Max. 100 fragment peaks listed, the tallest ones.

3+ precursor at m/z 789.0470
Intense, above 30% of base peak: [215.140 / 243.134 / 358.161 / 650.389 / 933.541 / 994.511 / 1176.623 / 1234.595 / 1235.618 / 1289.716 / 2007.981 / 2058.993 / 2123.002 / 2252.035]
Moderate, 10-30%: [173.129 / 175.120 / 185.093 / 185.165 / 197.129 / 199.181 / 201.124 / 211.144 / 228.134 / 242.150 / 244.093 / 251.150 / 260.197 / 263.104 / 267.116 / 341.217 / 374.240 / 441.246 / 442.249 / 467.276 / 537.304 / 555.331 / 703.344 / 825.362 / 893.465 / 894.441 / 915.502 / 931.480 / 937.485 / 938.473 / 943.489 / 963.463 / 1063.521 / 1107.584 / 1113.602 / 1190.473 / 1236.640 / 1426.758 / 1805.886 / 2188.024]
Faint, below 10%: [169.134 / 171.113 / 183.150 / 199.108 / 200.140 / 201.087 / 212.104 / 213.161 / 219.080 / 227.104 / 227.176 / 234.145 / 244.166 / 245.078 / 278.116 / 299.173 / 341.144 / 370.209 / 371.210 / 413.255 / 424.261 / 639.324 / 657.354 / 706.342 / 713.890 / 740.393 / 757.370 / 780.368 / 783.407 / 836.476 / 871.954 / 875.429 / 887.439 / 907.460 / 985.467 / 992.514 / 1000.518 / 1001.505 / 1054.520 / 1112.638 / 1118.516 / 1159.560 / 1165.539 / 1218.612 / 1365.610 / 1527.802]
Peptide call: IEDMAM[Oxidation]MTHLNEPSVLYNLK, 45%; IEDMAMM[Oxidation]THLNEPSVLYNLK, 40%; IEDM[Oxidation]AMMTHLNEPSVLYNLK, 10%
The fragments leave the site open.
Precursor neutral mass: 2364.119 Da
Fragment matches (top candidate): 260.197 -> y2; 374.240 -> y3; 537.304 -> y4; 650.389 -> y5; 836.476 -> y7; 933.541 -> y8; 467.276 -> y8++; 1176.623 -> y10; 1289.716 -> y11; 1426.758 -> y12; 713.890 -> y12++; 1527.802 -> y13; 1805.886 -> y15; 2007.981 -> y17; 2123.002 -> y18; 2252.035 -> y19; 243.134 -> b2; 358.161 -> b3; 894.441 -> y15-H2O++; 2058.993 -> y18-CH4SO; 215.140 -> a2; 341.144 -> int. NEP

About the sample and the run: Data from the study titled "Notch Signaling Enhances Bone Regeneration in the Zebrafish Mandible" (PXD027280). The sample comes from Danio rerio. Experimental condition: material: regenerating mandible tissue. The protein sample was treated with trypsin for digestion. For these measurements the instrument was Q Exactive HF. These are deconvoluted peaks, so an ion of higher charge, the precursor included, can appear at its 1+ m/z.